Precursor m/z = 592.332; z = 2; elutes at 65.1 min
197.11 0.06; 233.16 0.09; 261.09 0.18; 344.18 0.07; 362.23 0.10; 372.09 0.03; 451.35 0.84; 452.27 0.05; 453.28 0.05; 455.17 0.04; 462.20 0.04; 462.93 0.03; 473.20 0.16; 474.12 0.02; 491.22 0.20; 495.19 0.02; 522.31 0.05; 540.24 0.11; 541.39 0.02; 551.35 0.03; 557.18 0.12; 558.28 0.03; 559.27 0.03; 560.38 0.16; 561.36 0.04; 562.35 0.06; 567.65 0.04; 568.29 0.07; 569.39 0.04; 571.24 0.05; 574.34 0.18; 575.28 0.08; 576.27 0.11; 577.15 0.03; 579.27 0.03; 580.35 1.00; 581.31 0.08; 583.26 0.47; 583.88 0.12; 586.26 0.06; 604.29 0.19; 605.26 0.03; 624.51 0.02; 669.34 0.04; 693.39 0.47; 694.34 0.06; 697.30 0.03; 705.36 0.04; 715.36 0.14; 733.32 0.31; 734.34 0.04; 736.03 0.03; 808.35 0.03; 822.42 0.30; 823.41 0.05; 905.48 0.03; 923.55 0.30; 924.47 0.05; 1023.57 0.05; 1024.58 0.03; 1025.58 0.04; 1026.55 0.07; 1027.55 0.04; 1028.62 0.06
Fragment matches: 451.35 y(1)+, 580.35 y(2)+, 693.39 y(3)+, 822.42 y(4)+, 923.55 y(5)+, 261.09 b(2)+, 362.23 b(3)+, 491.22 b(4)+, 604.29 b(5)+, 733.32 b(6)+, 562.35 y(2)-H2O+, 905.48 y(5)-H2O+, 344.18 b(3)-H2O+, 473.20 b(4)-H2O+, 586.26 b(5)-H2O+, 715.36 b(6)-H2O+, 233.16 a(2)+, 576.27 a(5)+, 705.36 a(6)+, 583.26 precursor-H2O++, 452.27 y(1)+ iso1, 474.12 b(4)-H2O+ iso1, 581.31 y(2)+ iso1, 605.26 b(5)+ iso1, 694.34 y(3)+ iso1, 734.34 b(6)+ iso1, 823.41 y(4)+ iso1, 924.47 y(5)+ iso1
Ranking: {"M[Oxidation]LTELEK[TMTpro]": "99%"}
Modified residues: oxidation on M1 and a TMTpro tag on K7; Elemental formula: C45[13C]7H91N9[15N]2O17S; Monoisotopic mass: 1182.6491 Da; Share of listed intensity explained: 74%

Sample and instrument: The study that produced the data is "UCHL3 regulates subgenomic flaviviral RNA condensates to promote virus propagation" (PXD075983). Sample from Homo sapiens. Recorded for this sample: strain: HEK293; material: streptavidin pulldown of cell lysate; extract: biotinylated proteins (BASU proximity labelling, streptavidin enrichment); mixed conditions: ZIKV sfRNA-BoxB or control RNA motif, Zika virus or mock infection. Digestion was done with trypsin. The fragmentation method was CID, and the measurements were made on Q Exactive HF. Low-resolution MS/MS; allow 0.5 m/z on fragment masses.